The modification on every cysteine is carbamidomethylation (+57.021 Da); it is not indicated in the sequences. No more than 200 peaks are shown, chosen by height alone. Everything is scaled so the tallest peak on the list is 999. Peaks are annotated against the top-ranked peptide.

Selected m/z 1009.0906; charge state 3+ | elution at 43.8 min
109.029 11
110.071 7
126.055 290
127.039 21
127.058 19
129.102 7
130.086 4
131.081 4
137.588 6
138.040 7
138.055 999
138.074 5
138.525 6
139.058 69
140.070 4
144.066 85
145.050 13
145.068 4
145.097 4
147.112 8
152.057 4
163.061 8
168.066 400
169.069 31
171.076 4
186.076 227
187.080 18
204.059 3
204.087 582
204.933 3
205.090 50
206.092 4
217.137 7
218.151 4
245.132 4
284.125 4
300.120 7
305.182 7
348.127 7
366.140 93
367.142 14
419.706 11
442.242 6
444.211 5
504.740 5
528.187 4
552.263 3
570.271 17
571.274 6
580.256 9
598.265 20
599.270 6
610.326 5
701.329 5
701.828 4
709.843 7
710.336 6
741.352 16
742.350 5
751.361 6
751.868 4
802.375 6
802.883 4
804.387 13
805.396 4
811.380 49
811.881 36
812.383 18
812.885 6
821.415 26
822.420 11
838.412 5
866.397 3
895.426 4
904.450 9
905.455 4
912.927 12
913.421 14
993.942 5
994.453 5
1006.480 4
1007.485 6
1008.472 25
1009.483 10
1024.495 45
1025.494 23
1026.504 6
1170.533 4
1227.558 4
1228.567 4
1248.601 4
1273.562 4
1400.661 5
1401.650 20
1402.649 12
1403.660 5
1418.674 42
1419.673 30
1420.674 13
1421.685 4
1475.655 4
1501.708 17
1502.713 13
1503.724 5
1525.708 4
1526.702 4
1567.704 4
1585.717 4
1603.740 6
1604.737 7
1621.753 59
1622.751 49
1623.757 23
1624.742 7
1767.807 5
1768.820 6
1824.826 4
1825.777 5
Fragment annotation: none made
Proposed sequence: no confident match
Precursor neutral mass: 3024.250 Da

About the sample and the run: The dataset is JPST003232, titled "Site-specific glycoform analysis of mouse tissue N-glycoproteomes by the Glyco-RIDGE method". The sample comes from Mus musculus. Experimental condition: material: spleen. The protease here was trypsin. What were the spectra measured on? LTQ Orbitrap Velos.